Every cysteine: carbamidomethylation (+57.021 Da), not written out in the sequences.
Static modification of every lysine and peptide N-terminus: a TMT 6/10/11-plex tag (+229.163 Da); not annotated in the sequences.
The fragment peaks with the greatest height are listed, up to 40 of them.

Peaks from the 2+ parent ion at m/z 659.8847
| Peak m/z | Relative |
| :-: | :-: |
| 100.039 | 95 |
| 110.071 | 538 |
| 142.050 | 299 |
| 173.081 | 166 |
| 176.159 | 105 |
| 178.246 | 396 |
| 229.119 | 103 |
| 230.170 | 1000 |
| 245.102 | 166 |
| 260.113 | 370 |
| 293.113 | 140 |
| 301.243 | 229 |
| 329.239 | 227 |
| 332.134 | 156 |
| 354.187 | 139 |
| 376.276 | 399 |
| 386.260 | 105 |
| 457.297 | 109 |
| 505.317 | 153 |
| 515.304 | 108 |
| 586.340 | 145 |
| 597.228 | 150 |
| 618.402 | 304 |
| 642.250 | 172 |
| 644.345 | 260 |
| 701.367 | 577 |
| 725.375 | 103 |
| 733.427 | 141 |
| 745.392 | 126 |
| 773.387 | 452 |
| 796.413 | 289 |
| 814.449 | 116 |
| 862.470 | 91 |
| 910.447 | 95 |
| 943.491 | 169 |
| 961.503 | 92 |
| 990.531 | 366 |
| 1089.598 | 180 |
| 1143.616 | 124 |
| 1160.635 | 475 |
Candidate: VGAEDIEK 99%
Modifications: only the fixed ones | Chemical formula: C52[13C]8H101N11[15N]2O19 | Mass error: +0.2 ppm | Intensity explained: 44% | Bond coverage: 7 of 7 | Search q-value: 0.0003 | Organism: Homo sapiens | Order not shown by the fragments: none
Fragment annotation:
230.170 → cleaved tag
301.243 → a1
329.239 → b1
376.276 → y1
386.260 → b2
457.297 → b3
505.317 → y2
586.340 → b4
618.402 → y3
701.367 → b5
733.427 → y4
814.449 → b6
862.470 → y5
943.491 → b7
990.531 → y7

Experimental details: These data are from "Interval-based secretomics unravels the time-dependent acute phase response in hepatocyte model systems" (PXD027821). The sample was prepared from Homo sapiens. Sample details: material: secretome (cell culture supernatant). The digesting enzyme was trypsin. Instrument: Q Exactive.